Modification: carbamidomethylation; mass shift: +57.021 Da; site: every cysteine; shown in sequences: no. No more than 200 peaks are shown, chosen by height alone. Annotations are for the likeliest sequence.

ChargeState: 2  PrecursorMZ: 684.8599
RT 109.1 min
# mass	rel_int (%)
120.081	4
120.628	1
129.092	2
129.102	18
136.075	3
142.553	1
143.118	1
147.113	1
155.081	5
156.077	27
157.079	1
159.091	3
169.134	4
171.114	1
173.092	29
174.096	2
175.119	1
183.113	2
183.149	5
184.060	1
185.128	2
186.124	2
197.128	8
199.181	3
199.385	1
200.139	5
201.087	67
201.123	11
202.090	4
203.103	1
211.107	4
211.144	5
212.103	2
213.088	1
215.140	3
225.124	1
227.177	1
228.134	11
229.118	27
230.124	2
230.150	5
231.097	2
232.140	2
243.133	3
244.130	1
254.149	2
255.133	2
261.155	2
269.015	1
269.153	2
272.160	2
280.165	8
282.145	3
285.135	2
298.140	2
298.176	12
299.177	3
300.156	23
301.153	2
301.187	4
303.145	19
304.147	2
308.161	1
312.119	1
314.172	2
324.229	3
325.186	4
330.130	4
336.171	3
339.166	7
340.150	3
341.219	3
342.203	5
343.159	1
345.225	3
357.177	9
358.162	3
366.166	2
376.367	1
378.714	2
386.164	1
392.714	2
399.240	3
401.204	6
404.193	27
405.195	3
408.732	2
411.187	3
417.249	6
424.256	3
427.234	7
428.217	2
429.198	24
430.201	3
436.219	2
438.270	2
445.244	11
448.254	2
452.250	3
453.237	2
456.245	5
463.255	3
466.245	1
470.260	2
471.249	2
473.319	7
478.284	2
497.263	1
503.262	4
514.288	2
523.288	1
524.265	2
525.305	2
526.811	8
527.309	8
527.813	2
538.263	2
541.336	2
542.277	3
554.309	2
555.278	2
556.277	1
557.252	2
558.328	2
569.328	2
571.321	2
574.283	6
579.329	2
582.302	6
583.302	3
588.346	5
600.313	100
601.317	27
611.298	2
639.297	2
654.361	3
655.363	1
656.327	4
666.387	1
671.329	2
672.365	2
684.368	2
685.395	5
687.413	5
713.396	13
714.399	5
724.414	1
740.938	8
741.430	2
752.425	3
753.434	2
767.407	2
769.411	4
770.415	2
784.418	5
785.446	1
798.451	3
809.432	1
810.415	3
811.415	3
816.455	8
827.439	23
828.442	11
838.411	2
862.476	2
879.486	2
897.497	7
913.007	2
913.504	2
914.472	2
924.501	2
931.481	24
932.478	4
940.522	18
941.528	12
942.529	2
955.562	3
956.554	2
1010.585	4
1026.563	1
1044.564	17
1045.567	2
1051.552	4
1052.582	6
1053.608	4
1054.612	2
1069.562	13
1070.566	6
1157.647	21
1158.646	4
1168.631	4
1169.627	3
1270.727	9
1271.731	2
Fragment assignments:
156.077,y1 +H
303.145,y2 +F
404.193,y3 +T
503.262,y4 +V
600.313,y5 +P
713.396,y6 +I
827.439,y7 +N
940.522,y8 +I
1069.562,y9 +E
1168.631,y10 +V
201.087,b2 +AE
300.156,b3 +V
429.198,b4 +E
542.277,b5 +I
656.327,b6 +N
769.411,b7 +I
285.135,y2-H2O
582.302,y5-H2O
809.432,y7-H2O
810.415,y7-NH3
1051.552,y9-H2O
282.145,b3-H2O
411.187,b4-H2O
524.265,b5-H2O
639.297,b6-NH3
173.092,a2
272.160,a3
401.204,a4
514.288,a5
169.134,int(PV-CO)
183.113,int(VT-H2O)
183.149,int(IP-CO)
197.128,int(PV)
200.139,int(IN-CO)
201.123,int(VT)
211.107,int(EV-H2O)
211.144,int(IP)
215.140,int(EI-CO)
225.124,int(EI-H2O)
228.134,int(IN)
229.118,int(EV)
243.133,int(EI)
280.165,int(PVT-H2O)
298.176,int(PVT)
325.186,int(NIP)
339.166,int(EIN-H2O)
340.150,int(EVE-H2O)
341.219,int(INI)
342.203,int(VEI)
357.177,int(EIN)
358.162,int(EVE)
424.256,int(NIPV)
438.270,int(INIP)
445.244,int(PVTF)
456.245,int(VEIN)
470.260,int(EINI)
120.081,imm F
157.079,y1 isotope
174.096,a2 isotope
202.090,b2 isotope
230.124,int(EV) isotope
299.177,int(PVT) isotope
304.147,y2 isotope
405.195,y3 isotope
430.201,b4 isotope
583.302,y5-H2O isotope
601.317,y5 isotope
714.399,y6 isotope
770.415,b7 isotope
811.415,y7-NH3 isotope
828.442,y7 isotope
941.528,y8 isotope
942.529,y8 2nd isotope
1070.566,y9 isotope
1169.627,y10 isotope
Candidates, best first:
* AEVEINIPVTFH, 99%
Theoretical neutral mass: 1367.7085 Da
Explained intensity: 65%
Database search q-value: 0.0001
Protein match: Retinoid isomerohydrolase (RPE65, Q16518)
Residues: 516-527
Protein's organism: Homo sapiens
Measured neutral mass: 1367.705 Da
Specificity: one end was not made by the enzyme
Order not fixed by the main ion series: A1-E2

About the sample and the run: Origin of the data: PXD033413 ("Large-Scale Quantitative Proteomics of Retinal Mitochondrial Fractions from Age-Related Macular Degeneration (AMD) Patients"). Species sampled: Homo sapiens. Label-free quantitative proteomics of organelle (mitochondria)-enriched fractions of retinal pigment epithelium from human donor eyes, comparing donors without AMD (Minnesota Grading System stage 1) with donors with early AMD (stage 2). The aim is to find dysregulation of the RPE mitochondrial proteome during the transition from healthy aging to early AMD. Conditions of this sample: material: retinal pigment epithelium, organelle-enriched fraction; clinical group: no AMD (Minnesota Grading System stage 1). Enzyme: trypsin. The spectra were recorded on Orbitrap Fusion Lumos.